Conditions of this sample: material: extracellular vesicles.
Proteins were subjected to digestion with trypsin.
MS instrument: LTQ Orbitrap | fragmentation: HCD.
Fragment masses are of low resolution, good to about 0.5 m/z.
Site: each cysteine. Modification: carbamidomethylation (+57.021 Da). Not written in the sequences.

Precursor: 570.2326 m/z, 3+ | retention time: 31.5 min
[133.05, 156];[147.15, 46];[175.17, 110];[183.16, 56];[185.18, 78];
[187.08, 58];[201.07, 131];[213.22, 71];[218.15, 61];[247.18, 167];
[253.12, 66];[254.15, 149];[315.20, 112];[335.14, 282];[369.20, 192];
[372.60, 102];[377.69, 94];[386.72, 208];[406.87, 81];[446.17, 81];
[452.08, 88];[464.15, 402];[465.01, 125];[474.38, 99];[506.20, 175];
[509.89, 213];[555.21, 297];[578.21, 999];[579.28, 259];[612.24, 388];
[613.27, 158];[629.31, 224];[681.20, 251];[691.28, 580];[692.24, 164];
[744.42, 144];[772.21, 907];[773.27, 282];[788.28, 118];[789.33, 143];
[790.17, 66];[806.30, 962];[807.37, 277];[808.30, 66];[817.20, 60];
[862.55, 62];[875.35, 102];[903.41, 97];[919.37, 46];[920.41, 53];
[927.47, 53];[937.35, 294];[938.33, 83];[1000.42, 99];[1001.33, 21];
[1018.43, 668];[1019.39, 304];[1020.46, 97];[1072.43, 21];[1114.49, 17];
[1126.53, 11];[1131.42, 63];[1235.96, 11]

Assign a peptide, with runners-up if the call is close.
RPDGEGCMDLNECR
Conf.: 0.99

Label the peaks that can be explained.
578.21 y4+, 806.30 y6+, 772.21 b7+, 1018.43 b9+, 691.28 y5+, 464.15 y3+, 612.24 b6+, 1019.39 b9+ isotope, 555.21 b5+, 937.35 y7+, 773.27 b7+ isotope, 335.14 y2+, 807.37 y6+ isotope, 579.28 y4+ isotope, 509.89 b9++, 386.72 b7++, 369.20 b3+, 692.24 y5+ isotope, 613.27 b6+ isotope, 254.15 b2+, 789.33 y6-NH3+, 465.01 y3+ isotope, 788.28 y6-H2O+, 175.17 y1+, 903.41 b8+, 377.69 b7-H2O++, 452.08 b8++, 938.33 y7+ isotope, 446.17 y3-H2O+, 185.18 b3++, 790.17 y6-NH3+ isotope, 1131.42 b10+, 920.41 y7-NH3+, 919.37 y7-H2O+, 1114.49 b10-NH3+

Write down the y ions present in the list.
y1, y2, y3, y4, y5, y6 and y7.